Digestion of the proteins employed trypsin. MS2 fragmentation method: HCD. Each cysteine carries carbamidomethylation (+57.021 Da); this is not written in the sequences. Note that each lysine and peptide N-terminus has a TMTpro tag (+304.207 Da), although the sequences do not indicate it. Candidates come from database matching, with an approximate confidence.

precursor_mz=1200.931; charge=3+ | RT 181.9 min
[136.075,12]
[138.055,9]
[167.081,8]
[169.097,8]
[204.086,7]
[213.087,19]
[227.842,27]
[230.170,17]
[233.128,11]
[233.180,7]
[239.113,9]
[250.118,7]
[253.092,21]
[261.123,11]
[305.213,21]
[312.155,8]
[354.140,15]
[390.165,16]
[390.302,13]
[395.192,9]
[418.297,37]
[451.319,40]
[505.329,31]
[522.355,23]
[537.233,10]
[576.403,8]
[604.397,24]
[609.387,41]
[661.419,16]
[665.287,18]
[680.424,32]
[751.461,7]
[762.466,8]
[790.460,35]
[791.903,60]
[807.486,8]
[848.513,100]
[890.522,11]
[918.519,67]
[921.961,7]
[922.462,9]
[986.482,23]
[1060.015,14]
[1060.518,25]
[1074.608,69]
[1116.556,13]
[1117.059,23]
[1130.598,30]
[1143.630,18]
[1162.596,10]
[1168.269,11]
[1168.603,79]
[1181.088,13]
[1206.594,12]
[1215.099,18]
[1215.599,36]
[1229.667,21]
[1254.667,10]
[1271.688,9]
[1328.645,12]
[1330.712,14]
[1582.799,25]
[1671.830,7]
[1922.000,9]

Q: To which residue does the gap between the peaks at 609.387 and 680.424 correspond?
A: Here the gap is 71.037, a match for alanine (A) with its residue mass of 71.037.

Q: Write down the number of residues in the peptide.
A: Peptide length = 27 residues.

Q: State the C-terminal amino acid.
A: K, lysine.

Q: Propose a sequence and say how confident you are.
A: LSVGEQPDVTHDPYEFLQS[Phospho]PEPAASAK
Match confidence: 99%
Alternatives: none close

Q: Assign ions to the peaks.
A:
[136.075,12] Y immonium
[138.055,9] ?
[167.081,8] ?
[169.097,8] internal PA
[204.086,7] ?
[213.087,19] internal PD
[227.842,27] ?
[230.170,17] ?
[233.128,11] internal PY-CO
[233.180,7] ?
[239.113,9] internal TH
[250.118,7] ?
[253.092,21] internal HD
[261.123,11] internal PY
[305.213,21] tag ion
[312.155,8] internal PDV
[354.140,15] internal THD
[390.165,16] internal PYE
[390.302,13] a1
[395.192,9] internal PEPA
[418.297,37] b1
[451.319,40] y1
[505.329,31] b2
[522.355,23] y2
[537.233,10] internal PYEF
[576.403,8] a3
[604.397,24] b3
[609.387,41] y3
[661.419,16] b4
[665.287,18] internal PDVTHD
[680.424,32] y4
[751.461,7] y5
[762.466,8] a5
[790.460,35] b5
[791.903,60] b12++
[807.486,8] ?
[848.513,100] y6
[890.522,11] a6
[918.519,67] b6
[921.961,7] b14++
[922.462,9] b14++ isotope
[986.482,23] b15++
[1060.015,14] b16++
[1060.518,25] b16++ isotope
[1074.608,69] y8
[1116.556,13] b17++
[1117.059,23] b17++ isotope
[1130.598,30] b8
[1143.630,18] y9-H3PO4
[1162.596,10] ?
[1168.269,11] p-H3PO4+++
[1168.603,79] ?
[1181.088,13] ?
[1206.594,12] ?
[1215.099,18] b19-H3PO4++
[1215.599,36] b19-H3PO4++ isotope
[1229.667,21] b9
[1254.667,10] ?
[1271.688,9] y10-H3PO4
[1328.645,12] ?
[1330.712,14] b10
[1582.799,25] b12
[1671.830,7] ?
[1922.000,9] ?

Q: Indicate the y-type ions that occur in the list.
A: y1, y2, y3, y4, y5, y6 and y8.

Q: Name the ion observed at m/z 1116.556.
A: The ion b17++ gives the peak at m/z 1116.556; it corresponds to the first 17 residues (LSVGEQPDVTHDPYEFL), charge 2+.